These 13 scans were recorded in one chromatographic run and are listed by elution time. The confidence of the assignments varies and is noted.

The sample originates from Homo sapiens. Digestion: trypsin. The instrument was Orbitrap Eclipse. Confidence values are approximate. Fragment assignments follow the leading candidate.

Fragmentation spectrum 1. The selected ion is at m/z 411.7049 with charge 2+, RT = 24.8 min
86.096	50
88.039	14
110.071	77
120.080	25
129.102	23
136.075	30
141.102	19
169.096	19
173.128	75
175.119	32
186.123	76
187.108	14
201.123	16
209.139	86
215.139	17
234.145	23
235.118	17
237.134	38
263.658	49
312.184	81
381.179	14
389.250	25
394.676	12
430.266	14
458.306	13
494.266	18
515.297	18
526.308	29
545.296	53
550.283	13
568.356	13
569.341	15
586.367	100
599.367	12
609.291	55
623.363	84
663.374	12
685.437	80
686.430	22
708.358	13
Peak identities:
mz,ion
234.145,y(2)
381.179,y(3)
494.266,y(4)
609.291,y(5)
708.358,y(6)
129.102,y(1)-H2O
430.266,y(4)-CH4SO
545.296,y(5)-CH4SO
186.123,a(2)
86.096,L/I immonium
88.039,D immonium
Top candidate: NVDLM[+15.9949]SK (very likely, 90%)
Residues the ladder does not order: S6-K7

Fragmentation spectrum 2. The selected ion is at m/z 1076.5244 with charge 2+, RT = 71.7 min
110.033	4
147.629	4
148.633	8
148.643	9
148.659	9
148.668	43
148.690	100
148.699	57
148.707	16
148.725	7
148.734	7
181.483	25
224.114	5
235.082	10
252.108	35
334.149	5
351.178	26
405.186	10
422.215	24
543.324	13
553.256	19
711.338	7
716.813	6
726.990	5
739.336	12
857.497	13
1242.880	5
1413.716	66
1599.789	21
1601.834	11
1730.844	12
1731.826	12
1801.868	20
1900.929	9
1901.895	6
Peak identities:
mz,ion
543.324,y(5)
857.497,y(7)
1413.716,y(12)
1599.789,y(13)
1730.844,y(14)
1801.868,y(15)
1900.929,y(16)
252.108,b(2)
351.178,b(3)
422.215,b(4)
553.256,b(5)
739.336,b(6)
235.082,b(2)-NH3
334.149,b(3)-NH3
405.186,b(4)-NH3
224.114,a(2)
711.338,a(6)
Top candidate: NHVAMWPEQSDKWPTAVR (very likely, 90%)
Residues the ladder does not order: N1-H2, P7-D11, K12-W13, P14-R18

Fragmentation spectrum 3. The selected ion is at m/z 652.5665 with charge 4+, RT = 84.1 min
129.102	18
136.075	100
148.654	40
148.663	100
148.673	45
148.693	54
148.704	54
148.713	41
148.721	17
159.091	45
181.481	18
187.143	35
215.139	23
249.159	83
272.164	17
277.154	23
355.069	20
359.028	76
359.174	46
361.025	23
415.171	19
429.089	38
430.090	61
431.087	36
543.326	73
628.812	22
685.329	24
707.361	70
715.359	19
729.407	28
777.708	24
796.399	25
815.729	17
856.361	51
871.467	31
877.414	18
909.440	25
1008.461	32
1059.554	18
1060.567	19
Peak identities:
mz,ion
543.326,y(5)
272.164,y(5)^2
729.407,y(6)
1059.554,y(9)
707.361,y(12)^2
909.440,y(15)^2
685.329,y(17)^3
777.708,y(19)^3
277.154,b(2)
1008.461,b(8)
249.159,a(2)
415.171,internal-YNH
136.075,Y immonium
159.091,W immonium
1060.567,y(9) M+1
Top candidate: YLYNHVAM[+15.9949]WPEQSDKWPTAVR (very likely, 90%)
Residues the ladder does not order: Y1-L2, Y3-N4, H5-V6, A7-M8, P10-Q12, S13-K15, P17-R21

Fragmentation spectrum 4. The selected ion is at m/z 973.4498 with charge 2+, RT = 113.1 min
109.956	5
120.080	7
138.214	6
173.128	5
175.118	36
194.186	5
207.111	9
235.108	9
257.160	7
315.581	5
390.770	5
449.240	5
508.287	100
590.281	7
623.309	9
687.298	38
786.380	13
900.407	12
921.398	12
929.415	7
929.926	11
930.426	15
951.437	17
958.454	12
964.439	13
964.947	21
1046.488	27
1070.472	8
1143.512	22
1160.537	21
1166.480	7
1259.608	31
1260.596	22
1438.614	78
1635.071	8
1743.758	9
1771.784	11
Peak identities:
mz,ion
175.118,y(1)
508.287,y(4)
623.309,y(5)
1046.488,y(8)
1259.608,y(10)
929.926,y(15)^2
235.108,b(2)
449.240,b(4)
687.298,b(6)
900.407,b(8)
1160.537,b(10)
1438.614,b(12)
1771.784,b(15)
257.160,y(2)-NH3
1143.512,b(10)-NH3
207.111,a(2)
964.439,prec-H2O^2
964.947,prec-NH3^2
120.080,F immonium
930.426,y(15)^2 M+1
Top candidate: SFITTDVNPYYDSFVR plus a sodium ion in place of a proton (+21.982 Da), site not determined (very likely, 90%)

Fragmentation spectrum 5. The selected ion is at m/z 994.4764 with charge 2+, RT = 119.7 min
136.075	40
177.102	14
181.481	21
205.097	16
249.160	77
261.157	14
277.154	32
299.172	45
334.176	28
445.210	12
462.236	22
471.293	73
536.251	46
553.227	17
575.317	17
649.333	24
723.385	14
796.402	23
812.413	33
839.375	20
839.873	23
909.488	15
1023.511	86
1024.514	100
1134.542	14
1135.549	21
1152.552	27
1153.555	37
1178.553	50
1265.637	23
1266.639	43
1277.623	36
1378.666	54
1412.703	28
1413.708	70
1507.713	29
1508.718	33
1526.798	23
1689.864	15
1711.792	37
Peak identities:
mz,ion
536.251,y(4)
649.333,y(5)
796.402,y(6)
909.488,y(7)
1024.514,y(8)
1178.553,y(10)
1277.623,y(11)
1378.666,y(12)
1507.713,y(13)
1711.792,y(15)
277.154,b(2)
334.176,b(3)
249.160,a(2)
177.102,internal-GF-CO
205.097,internal-GF
136.075,Y immonium
1508.718,y(13) M+1
Top candidate: YIGFETVN[-17.0265]GDIFIC[+57.0215]TQK (likely, 70%)

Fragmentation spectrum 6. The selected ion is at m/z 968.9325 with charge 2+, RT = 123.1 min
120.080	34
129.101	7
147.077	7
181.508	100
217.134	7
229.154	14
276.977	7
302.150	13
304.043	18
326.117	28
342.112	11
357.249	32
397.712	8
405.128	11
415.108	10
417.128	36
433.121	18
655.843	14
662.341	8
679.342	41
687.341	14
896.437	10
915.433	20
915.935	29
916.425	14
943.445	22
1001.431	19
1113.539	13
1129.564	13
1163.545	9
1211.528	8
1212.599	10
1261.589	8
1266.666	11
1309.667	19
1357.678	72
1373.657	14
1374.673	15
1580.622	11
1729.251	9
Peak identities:
mz,ion
357.249,y(3)
687.341,y(12)^2
304.043,b(2)
417.128,b(3)
1580.622,b(13)
129.101,y(1)-H2O
302.150,internal-PFG
120.080,F immonium
Top candidate: C[+39.9949]C[+57.0215]LFPFGLHC[+57.0215]TGM[+15.9949]PIK (toss-up, 40%)

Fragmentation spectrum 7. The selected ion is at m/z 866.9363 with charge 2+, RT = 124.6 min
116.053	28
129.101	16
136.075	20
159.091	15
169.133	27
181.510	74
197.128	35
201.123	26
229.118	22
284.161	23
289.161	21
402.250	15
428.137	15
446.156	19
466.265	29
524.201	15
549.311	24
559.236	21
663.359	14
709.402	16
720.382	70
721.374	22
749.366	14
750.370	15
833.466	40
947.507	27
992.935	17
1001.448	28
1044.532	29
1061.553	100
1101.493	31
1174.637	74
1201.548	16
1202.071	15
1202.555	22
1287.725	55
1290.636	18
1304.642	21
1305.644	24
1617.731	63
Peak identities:
mz,ion
289.161,y(2)
402.250,y(3)
549.311,y(4)
663.359,y(5)
720.382,y(6)
833.466,y(7)
947.507,y(8)
1061.553,y(9)
1174.637,y(10)
1287.725,y(11)
446.156,b(4)
559.236,b(5)
1044.532,y(9)-NH3
428.137,b(4)-H2O
Top candidate: NN[+0.9840]SELLNNLGNFINR (likely, 65%); or N[+0.9840]NSELLNNLGNFINR (long shot, 35%)

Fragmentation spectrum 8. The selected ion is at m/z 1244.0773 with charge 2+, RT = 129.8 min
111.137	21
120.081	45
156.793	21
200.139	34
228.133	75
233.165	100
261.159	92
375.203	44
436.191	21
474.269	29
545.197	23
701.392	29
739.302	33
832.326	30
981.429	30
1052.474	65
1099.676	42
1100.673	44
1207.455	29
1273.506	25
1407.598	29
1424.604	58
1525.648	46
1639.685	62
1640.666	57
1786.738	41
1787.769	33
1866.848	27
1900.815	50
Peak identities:
mz,ion
739.302,y(6)
981.429,y(8)
1052.474,y(9)
1424.604,y(12)
1525.648,y(13)
1639.685,y(14)
1786.738,y(15)
1900.815,y(16)
261.159,b(2)
474.269,b(5)
701.392,b(7)
233.165,a(2)
200.139,internal-LN-CO
228.133,internal-LN
375.203,internal-LNF
120.081,F immonium
Top candidate: LFVGGLNFNTDEQALEDHFSSF (very likely, 90%)
Residues the ladder does not order: L1-F2, V3-G5, D11-Q13, L15-E16, D17-F22

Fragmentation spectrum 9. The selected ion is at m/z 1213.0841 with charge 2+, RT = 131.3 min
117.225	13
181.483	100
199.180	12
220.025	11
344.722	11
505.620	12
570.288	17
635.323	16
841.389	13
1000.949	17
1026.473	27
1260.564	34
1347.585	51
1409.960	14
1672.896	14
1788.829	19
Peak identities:
mz,ion
635.323,b(5)
1026.473,b(8)
1260.564,b(10)
1347.585,b(11)
1788.829,b(16)
1000.949,b(18)-NH3^2
570.288,internal-PTTAAQ
Top candidate: MKFDIFEDYASPTTAAQTLLY (very likely, 90%)
Residues the ladder does not order: M1-I5, F6-D8, Y9-A10, P12-A16, Q17-Y21

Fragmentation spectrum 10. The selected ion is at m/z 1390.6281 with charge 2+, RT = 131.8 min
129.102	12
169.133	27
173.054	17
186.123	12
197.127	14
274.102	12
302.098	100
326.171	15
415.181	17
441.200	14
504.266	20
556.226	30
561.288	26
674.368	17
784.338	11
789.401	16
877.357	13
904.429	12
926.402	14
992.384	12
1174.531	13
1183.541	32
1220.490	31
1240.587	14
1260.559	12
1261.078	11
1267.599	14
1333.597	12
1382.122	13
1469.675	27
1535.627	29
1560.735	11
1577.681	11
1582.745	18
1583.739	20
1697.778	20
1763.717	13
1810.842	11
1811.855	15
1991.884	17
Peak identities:
mz,ion
504.266,y(4)
561.288,y(5)
674.368,y(6)
789.401,y(7)
904.429,y(8)
1560.735,y(14)
1183.541,y(21)^2
173.054,b(2)
302.098,b(3)
415.181,b(4)
877.357,b(8)
992.384,b(9)
1220.490,b(11)
1333.597,b(12)
1535.627,b(14)
1763.717,b(16)
1991.884,b(18)
1260.559,b(23)^2
1174.531,y(21)-H2O^2
274.102,a(3)
1382.122,prec-NH3^2
169.133,internal-PV-CO
186.123,internal-GK
197.127,internal-PV
Top candidate: DGELPVEDDIDLSDVELDDLGKDEL, carrying a sodium ion in place of a proton (+21.982 Da) at an undetermined site (very likely, 90%)

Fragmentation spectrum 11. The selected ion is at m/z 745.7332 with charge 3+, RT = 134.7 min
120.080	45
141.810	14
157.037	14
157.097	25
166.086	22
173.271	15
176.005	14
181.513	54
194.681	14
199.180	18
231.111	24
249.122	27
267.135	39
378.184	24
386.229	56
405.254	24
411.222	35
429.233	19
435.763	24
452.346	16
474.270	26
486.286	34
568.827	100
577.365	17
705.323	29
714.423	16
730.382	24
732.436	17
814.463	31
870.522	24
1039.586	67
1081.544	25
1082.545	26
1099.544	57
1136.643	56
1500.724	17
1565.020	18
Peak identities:
mz,ion
166.086,y(1)
267.135,y(2)
730.382,y(7)
1039.586,y(10)
1136.643,y(11)
568.827,y(11)^2
814.463,y(16)^2
249.122,b(2)
705.323,b(6)
1099.544,b(10)
231.111,b(2)-H2O
378.184,b(3)-H2O
157.097,internal-GV
120.080,F immonium
Top candidate: FTFPDPPPLSPPVLGLHGVTF (very likely, 90%)
Residues the ladder does not order: F1-T2, F3-D5, P7-S10, P12-L14, G15-V19

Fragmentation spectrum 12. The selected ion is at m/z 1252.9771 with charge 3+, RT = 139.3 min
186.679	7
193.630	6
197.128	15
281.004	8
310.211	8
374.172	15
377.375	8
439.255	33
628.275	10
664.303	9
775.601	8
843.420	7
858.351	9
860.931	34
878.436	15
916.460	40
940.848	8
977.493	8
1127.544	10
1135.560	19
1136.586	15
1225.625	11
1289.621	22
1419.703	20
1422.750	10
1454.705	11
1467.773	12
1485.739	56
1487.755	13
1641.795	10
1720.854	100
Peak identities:
mz,ion
664.303,y(5)
878.436,y(7)
977.493,y(8)
1135.560,y(10)
1419.703,y(13)
1720.854,y(16)
860.931,y(16)^2
1136.586,y(21)^2
916.460,b(8)
1289.621,b(11)
1485.739,b(13)
1225.625,b(11)-CH4SO
197.128,internal-PV
310.211,internal-VLP
374.172,internal-PFE
439.255,internal-PVIE
Top candidate: GIRDDM[+15.9949]VLPFEPVPVIEIPGFGNLSAVTIC[+57.0215]DELK (very likely, 90%)
Residues the ladder does not order: G1-L8, P9-E11, P12-V13, P14-I18, P19-F21, G22-L24, S25-A26, T28-I29, C30-K34

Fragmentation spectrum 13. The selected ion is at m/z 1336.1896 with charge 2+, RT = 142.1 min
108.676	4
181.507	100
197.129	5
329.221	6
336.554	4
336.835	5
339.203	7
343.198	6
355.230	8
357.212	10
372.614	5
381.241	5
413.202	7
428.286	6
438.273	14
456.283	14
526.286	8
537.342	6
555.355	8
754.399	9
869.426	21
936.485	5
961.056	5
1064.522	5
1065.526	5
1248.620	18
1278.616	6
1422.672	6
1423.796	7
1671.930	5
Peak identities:
mz,ion
1064.522,y(11)
1248.620,y(13)
456.283,b(5)
555.355,b(6)
1423.796,b(14)
438.273,b(5)-H2O
537.342,b(6)-H2O
1065.526,y(11) M+1
Top candidate: VVSIGVPVSELLDDPSGPAGSLTSVEF (toss-up, 60%)